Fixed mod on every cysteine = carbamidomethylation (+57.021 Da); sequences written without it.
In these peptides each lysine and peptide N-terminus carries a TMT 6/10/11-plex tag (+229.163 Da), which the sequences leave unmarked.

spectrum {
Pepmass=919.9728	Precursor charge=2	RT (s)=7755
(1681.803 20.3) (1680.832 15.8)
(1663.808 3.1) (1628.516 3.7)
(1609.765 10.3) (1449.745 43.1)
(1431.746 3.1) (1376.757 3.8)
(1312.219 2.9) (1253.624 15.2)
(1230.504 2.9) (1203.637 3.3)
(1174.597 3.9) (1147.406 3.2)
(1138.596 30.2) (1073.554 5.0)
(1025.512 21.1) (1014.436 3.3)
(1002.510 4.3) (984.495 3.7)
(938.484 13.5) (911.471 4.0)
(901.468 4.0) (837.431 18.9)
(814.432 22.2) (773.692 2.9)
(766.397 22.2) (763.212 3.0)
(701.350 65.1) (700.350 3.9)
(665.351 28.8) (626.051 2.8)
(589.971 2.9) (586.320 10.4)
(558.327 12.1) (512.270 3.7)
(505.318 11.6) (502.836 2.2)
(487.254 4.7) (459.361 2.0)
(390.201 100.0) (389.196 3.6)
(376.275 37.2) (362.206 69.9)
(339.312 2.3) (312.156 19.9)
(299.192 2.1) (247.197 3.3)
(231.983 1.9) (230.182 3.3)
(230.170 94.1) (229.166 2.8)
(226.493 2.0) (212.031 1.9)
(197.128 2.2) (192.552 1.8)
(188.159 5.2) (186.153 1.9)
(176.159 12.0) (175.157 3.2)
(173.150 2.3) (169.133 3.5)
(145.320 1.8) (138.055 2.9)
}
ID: CPVDLSTATCEK (99%)
Elemental formula: C71[13C]8H133N17[15N]2O26S2 | Calculated mass: 1837.9320 Da | Cleavages seen: 11 of 11 | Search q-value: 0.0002 | From protein: Integrin alpha-2 (ITGA2, P17301) | Residues: 83-94 | Neutral mass: 1837.931 Da
Identified fragments: 169.13 PV-CO internal; 197.13 PV internal; 230.17 intact tag; 312.16 PVD internal; 362.21 a1; 376.28 y1; 390.20 b1; 487.25 b2; 505.32 y2; 512.27 PVDLS internal; 558.33 a3; 586.32 b3; 665.35 y3; 701.35 b4; 766.40 y4; 814.43 b5; 837.43 y5; 901.47 b6; 938.48 y6; 984.50 b7-H2O; 1002.51 b7; 1025.51 y7; 1073.55 b8; 1138.60 y8; 1174.60 b9; 1253.62 y9; 1431.75 y11-H2O; 1449.75 y11

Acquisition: The sample comes from Homo sapiens. The sample: material: lung tissue; clinical group: never-smoker lung adenocarcinoma without EGFR or ALK alteration; extract: tryptic peptides, high-pH reversed-phase fraction, global proteome; fraction: 13. Proteins were cut into peptides with trypsin. Instrument used: Q Exactive. Fragmentation used: HCD.